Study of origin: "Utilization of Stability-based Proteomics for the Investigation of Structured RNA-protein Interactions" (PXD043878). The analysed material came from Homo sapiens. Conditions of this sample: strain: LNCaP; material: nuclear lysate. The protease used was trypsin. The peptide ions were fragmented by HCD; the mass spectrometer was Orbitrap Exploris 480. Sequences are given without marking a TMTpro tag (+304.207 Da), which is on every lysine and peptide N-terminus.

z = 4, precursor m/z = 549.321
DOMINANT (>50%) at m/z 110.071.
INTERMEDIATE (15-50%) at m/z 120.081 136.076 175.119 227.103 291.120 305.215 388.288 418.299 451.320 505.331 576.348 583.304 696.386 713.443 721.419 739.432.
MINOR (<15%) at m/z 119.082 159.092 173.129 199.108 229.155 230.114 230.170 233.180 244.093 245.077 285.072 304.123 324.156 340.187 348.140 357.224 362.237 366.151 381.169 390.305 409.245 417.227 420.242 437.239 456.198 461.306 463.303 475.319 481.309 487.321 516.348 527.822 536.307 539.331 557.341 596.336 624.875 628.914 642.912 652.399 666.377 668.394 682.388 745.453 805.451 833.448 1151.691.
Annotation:
175.119 → y_1 +R
713.443 → y_6
357.224 → y_6++
463.303 → y_8++ +IV
527.822 → y_9++ +E
1151.691 → y_10 +P
576.348 → y_10++
624.875 → y_11++ +P
420.242 → b_1 +D
583.304 → b_2 +Y
696.386 → b_3 +L
833.448 → b_4 +H
417.227 → b_4++
668.394 → a_3
805.451 → a_4
324.156 → PPE internal
340.187 → PEI internal
437.239 → LPPE internal
536.307 → PPEIV internal
539.331 → PATLR internal
110.071 → immonium H
136.076 → immonium Y
305.215 → intact tag
Proposed peptide: DYLHLPPEIVPATLRR
Confidence: 0.99
Molecular formula: C95[13C]7H165N25[15N]2O26; Theoretical neutral mass: 2193.2595 Da; Share of listed intensity explained: 48%; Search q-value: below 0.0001; Protein: Small ribosomal subunit protein eS10 (RPS10, P46783); Species: Homo sapiens; Measured neutral mass: 2193.255 Da; Residues whose order the peaks leave open: I9-V10, P11-R15